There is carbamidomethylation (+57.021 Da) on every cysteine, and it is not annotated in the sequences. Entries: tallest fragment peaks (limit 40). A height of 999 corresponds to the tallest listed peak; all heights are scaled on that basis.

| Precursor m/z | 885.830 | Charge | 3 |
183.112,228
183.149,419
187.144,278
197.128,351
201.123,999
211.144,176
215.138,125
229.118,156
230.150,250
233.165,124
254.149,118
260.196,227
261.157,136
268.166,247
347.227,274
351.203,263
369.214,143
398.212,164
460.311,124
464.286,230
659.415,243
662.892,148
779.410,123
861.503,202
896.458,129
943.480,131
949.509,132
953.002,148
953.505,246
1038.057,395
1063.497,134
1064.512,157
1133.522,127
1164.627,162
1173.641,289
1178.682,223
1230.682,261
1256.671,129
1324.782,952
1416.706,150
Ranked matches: {"VPLGTIGIIYESRPNVTADAGALSLK": "strong, 90%"}
Modifications: none
Monoisotopic mass: 2654.4643 Da
Matched intensity: 33%
Backbone bonds with an ion: 10 of 25
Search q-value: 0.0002
Protein match: Gamma-glutamyl phosphate reductase (proA, A0A1I7MTP2)
Observed mass: 2654.468 Da
Residues whose order the peaks leave open: V1-P2, G4-I6, G7-I8, Y10-R13, P14-D19, A20-A22, L25-K26
Fragment matches: 1038.06 = y20^2 | 197.13 = b2 | 1173.64 = y23^2 | 347.23 = y3 | 268.17 = PLG internal | 953.51 = y18^2 M+1 | 659.42 = y7 | 260.20 = y2 | 1164.63 = y23-H2O^2 | 953.00 = y18^2 | 369.21 = PLGT internal | 896.46 = y17^2 | 1256.67 = y13 | 460.31 = y4

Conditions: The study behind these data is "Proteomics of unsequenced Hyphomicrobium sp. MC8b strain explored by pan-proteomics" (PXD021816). Organism: Hyphomicrobium sp. MC8b. Conditions of this sample: strain: MC8b; material: cells; medium: mineral minimal medium; time: exponential phase; genome: PRJEB40967. The protein sample was treated with trypsin for digestion. The instrument used was Q Exactive HF.